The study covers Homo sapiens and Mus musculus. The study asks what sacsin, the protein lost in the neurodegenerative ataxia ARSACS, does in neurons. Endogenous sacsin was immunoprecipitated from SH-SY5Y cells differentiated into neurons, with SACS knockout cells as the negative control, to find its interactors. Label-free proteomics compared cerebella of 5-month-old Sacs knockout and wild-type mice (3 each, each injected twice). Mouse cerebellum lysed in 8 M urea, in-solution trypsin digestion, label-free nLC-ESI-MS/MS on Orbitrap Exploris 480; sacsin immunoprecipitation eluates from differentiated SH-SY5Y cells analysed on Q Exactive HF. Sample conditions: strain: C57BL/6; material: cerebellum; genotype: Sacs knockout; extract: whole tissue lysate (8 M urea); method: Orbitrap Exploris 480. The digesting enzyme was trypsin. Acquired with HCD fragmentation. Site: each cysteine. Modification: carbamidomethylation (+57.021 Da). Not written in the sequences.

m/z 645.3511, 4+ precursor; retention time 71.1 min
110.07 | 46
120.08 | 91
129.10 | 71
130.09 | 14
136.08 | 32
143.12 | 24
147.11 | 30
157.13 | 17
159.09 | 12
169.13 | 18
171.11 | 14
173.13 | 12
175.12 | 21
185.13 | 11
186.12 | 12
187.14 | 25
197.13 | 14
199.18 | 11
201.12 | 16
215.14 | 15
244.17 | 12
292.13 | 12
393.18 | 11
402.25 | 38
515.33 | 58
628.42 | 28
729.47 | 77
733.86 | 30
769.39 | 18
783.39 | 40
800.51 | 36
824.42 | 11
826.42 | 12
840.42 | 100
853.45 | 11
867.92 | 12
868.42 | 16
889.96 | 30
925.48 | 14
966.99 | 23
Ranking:
1. SGFTPLHIAAHYGNVNVATLLLNR	99%
Chemical formula: C117H184N34O32
Calculated mass: 2577.3816 Da
Precursor error: -2.4 ppm
Backbone bonds with an ion: 12 of 23
Observed mass: 2577.375 Da
Order taken from the database: S1-F3, P5-I8, A9-N14, L22-N23
What each peak is:
110.07 | 46 immonium H
120.08 | 91 immonium F
129.10 | 71 unassigned
130.09 | 14 unassigned
136.08 | 32 immonium Y
143.12 | 24 int VA-CO
147.11 | 30 unassigned
157.13 | 17 int IA-CO
159.09 | 12 unassigned
169.13 | 18 unassigned
171.11 | 14 int VA
173.13 | 12 unassigned
175.12 | 21 y1
185.13 | 11 int IA
186.12 | 12 unassigned
187.14 | 25 int TL-CO
197.13 | 14 int TL-H2O
199.18 | 11 unassigned
201.12 | 16 unassigned
215.14 | 15 int TL
244.17 | 12 unassigned
292.13 | 12 b3
393.18 | 11 b4
402.25 | 38 y3
515.33 | 58 y4
628.42 | 28 y5
729.47 | 77 y6
733.86 | 30 b14++
769.39 | 18 unassigned
783.39 | 40 b15++
800.51 | 36 y7
824.42 | 11 unassigned
826.42 | 12 unassigned
840.42 | 100 b16++
853.45 | 11 b8
867.92 | 12 unassigned
868.42 | 16 unassigned
889.96 | 30 b17++
925.48 | 14 b18++
966.99 | 23 b19-H2O++